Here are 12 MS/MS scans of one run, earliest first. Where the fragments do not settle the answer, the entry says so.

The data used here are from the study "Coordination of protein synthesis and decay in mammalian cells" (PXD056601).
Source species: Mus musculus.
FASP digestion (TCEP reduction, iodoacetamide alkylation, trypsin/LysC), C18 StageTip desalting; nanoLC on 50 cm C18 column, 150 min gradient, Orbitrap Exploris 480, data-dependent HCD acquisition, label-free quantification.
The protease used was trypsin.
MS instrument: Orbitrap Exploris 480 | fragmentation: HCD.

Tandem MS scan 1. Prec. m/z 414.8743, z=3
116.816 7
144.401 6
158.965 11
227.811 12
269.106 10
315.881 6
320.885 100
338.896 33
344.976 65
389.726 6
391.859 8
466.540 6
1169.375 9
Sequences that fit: no peptide assigned
Neutral mass: 1241.601 Da

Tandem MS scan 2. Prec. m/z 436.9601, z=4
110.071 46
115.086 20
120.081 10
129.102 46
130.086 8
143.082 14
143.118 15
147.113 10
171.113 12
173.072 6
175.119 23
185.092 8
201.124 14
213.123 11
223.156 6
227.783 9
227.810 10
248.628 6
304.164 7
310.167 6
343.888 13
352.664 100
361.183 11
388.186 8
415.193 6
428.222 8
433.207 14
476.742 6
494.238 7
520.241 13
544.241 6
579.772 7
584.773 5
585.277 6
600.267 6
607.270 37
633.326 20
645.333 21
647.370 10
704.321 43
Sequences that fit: unidentified
Neutral mass: 1743.811 Da

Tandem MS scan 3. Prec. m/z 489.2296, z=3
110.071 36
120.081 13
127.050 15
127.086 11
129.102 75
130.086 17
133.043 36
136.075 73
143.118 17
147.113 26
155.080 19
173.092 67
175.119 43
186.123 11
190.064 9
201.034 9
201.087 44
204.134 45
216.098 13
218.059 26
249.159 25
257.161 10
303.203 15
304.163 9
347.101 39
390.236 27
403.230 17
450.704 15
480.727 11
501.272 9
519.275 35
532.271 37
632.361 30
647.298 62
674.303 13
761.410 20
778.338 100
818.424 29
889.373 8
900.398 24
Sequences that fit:
* YLSTTPETTHC(cam)R - 50%
Neutral mass: 1464.667 Da
Explained peaks: 110.071 is Imm-H | 133.043 is Imm-C(cam) | 136.075 is Imm-Y | 175.119 is y1 | 249.159 is a2 | 450.704 is y7^2 | 674.303 is y5 | 900.398 is y7
Further peaks fit a co-eluting peptide: C(cam)GEIESVGK, 2+, precursor 489.73. Ions: 147.113 is y1 | 204.134 is y2 | 218.059 is b2 | 303.203 is y3 | 347.101 is b3 | 390.236 is y4 | 519.275 is y5 | 632.361 is y6 | 818.424 is y8

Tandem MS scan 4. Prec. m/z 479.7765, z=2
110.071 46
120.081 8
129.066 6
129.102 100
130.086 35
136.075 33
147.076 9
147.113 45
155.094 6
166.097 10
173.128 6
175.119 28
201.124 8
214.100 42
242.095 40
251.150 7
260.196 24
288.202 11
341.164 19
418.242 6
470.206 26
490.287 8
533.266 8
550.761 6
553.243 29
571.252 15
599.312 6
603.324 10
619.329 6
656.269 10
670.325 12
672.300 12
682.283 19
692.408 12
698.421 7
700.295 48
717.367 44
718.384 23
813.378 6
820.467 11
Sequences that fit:
* LKNWEIR - 65%
Neutral mass: 957.538 Da
Explained peaks: 175.119 is y1 | 288.202 is y2 | 603.324 is y4 | 717.367 is y5

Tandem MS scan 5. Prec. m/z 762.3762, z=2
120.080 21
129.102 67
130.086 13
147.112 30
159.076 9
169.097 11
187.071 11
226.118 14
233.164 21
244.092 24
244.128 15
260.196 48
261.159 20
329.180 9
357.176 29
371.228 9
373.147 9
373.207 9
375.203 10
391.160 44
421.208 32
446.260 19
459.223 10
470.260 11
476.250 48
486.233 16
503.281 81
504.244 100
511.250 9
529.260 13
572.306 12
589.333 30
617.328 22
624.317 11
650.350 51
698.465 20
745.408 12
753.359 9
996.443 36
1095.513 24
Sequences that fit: no peptide assigned
Neutral mass: 1522.738 Da

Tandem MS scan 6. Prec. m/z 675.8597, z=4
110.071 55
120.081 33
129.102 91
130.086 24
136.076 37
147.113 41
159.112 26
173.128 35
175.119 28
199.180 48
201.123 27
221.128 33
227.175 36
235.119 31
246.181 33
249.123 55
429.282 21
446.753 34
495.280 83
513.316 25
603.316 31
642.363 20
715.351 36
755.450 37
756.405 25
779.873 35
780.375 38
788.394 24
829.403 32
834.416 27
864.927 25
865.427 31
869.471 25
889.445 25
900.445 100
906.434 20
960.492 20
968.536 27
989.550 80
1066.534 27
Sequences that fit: not identified
Neutral mass: 2699.410 Da

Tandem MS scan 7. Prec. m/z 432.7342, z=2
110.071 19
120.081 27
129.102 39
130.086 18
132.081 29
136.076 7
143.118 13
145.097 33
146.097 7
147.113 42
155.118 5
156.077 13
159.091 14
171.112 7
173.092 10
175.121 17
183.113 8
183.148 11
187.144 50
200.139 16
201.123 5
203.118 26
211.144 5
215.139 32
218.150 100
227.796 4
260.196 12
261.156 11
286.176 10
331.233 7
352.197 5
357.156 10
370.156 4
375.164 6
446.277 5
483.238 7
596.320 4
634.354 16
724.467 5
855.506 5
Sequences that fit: unassigned
Neutral mass: 863.454 Da

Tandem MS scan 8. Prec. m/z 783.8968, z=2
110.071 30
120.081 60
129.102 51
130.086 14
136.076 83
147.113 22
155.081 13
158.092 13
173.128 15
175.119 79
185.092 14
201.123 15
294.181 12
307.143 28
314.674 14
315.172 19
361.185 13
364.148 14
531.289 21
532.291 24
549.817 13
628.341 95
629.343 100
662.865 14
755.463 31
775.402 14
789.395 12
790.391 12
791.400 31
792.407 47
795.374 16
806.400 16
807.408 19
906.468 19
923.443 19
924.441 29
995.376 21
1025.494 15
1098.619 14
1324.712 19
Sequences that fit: not identified
Neutral mass: 1565.779 Da

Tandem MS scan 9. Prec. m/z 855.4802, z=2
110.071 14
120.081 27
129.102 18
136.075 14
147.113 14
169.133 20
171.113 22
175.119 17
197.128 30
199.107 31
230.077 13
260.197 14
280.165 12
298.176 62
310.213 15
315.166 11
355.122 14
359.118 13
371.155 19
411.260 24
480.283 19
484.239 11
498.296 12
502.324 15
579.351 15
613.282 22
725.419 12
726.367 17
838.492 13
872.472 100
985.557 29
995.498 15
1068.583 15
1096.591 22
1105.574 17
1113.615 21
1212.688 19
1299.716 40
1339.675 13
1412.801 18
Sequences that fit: no peptide assigned
Neutral mass: 1708.946 Da

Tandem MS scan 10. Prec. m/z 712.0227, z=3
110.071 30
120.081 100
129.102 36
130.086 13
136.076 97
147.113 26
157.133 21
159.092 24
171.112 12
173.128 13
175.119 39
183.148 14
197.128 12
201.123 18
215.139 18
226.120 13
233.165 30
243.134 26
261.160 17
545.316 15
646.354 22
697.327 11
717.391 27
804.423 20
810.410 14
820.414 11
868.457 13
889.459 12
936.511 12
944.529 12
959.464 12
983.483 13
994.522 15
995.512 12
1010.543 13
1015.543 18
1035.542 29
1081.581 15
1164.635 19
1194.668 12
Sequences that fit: none found
Neutral mass: 2133.046 Da

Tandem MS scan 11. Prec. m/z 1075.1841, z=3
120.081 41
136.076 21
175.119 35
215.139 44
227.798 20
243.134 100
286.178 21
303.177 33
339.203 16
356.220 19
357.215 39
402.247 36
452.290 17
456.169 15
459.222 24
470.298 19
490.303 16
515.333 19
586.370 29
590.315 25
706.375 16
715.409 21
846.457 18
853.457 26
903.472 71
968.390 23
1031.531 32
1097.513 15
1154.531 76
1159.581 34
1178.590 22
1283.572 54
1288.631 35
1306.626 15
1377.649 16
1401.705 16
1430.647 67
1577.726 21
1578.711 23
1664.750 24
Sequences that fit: no reliable match
Neutral mass: 3222.530 Da
Some peaks fit a peptide that may have been co-isolated: IEIESFFEGEDFSETLTR, 2+, precursor 1075.00. Ions: 175.119 is y1 | 243.134 is b2 | 356.220 is b3 | 706.375 is y6 | 1097.513 is y9 | 1154.531 is y10 | 1283.572 is y11 | 1430.647 is y12 | 1664.750 is y14

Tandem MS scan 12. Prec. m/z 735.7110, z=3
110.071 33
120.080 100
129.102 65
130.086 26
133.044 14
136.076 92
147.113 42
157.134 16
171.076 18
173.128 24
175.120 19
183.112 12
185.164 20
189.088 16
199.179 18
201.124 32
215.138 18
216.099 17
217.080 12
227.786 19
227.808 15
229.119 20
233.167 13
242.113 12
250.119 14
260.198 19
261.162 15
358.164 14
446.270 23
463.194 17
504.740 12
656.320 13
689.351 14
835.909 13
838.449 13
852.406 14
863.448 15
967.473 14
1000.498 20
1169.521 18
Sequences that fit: no peptide assigned
Neutral mass: 2204.111 Da